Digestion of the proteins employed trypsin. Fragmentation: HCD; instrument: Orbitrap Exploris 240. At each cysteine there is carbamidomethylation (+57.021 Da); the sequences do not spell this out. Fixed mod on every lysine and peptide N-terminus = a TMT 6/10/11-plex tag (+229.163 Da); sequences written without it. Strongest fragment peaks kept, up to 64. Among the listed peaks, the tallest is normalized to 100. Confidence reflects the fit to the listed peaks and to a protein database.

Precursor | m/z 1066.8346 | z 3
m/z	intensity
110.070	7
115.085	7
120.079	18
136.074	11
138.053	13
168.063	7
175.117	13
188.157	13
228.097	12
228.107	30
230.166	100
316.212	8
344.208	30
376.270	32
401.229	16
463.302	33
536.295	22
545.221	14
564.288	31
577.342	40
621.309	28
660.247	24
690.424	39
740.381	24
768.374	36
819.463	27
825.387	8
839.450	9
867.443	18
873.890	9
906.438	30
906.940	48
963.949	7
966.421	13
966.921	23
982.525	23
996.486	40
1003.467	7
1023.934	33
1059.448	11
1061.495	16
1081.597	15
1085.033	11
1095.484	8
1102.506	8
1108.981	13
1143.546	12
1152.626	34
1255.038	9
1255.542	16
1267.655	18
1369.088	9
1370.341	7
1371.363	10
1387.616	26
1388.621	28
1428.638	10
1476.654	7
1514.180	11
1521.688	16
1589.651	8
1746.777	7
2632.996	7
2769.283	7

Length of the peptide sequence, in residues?
A total of 24 residues.

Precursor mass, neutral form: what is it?
In daltons, 3197.482, from (m/z − 1.00728) × 3.

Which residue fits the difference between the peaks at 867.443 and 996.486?
The match is glutamate (E): gap 129.043, residue mass 129.043.

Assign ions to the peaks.
376.270  y1 +K
463.302  y2 +S
577.342  y3 +N
690.424  y4 +L
819.463  y5 +E
982.525  y6 +Y
1081.597  y7 +V
1152.626  y8 +A
1267.655  y9 +D
906.438  y14²⁺
963.949  y15²⁺ +D
344.208  b1 +N
401.229  b2 +G
564.288  b3 +Y
621.309  b4 +G
768.374  b5 +F
867.443  b6 +V
996.486  b7 +E
1143.546  b8 +F
1387.616  b10 +ED
966.421  b15²⁺
1023.934  b16²⁺ +D
1059.448  b17²⁺ +A
1108.981  b18²⁺ +V
1255.038  b20²⁺ +YE
316.212  a1
536.295  a3
740.381  a5
839.450  a6
120.079  F immonium
136.074  Y immonium
230.166  tag ion
906.940  y14²⁺ 13C
966.921  b15²⁺ 13C
1255.542  b20²⁺ 13C
1388.621  b10 13C

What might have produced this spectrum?
#1 NGYGFVEFEDSRDADDAVYELNSK - very high